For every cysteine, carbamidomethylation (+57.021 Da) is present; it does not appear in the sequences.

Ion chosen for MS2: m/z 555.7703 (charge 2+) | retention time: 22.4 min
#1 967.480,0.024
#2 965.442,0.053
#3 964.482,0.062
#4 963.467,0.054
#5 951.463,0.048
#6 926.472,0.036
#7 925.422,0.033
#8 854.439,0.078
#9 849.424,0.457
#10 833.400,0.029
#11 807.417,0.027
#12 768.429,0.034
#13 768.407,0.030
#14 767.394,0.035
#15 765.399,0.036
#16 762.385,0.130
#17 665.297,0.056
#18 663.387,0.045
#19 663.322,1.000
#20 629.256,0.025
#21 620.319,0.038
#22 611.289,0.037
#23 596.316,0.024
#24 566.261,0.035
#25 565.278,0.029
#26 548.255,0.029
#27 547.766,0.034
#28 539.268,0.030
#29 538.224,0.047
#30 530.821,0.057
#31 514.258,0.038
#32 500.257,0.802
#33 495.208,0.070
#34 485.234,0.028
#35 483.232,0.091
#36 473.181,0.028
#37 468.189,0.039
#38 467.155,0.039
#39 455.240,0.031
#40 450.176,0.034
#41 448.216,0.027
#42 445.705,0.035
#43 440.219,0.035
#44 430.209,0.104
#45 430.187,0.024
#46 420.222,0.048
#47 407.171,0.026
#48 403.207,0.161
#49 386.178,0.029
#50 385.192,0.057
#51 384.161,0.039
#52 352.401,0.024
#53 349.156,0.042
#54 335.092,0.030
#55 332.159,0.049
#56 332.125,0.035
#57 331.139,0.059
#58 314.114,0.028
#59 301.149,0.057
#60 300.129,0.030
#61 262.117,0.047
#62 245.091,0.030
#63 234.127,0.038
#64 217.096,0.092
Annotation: y6+ 663.322, y6++ 332.159, y7+ +V 762.385, b3+ +YNA 349.156, b4+ +V 448.216, b3-H2O+ 331.139, b3-NH3+ 332.125, b4-H2O+ 430.209, a4+ 420.222
Interpretation: YNAVAAQMSR
Reliability: tentative, 55%

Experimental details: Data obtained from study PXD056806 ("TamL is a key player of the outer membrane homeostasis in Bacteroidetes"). This sample is of Flavobacterium johnsoniae origin. The proteins underwent trypsin digestion. Spectra were acquired on timsTOF Pro.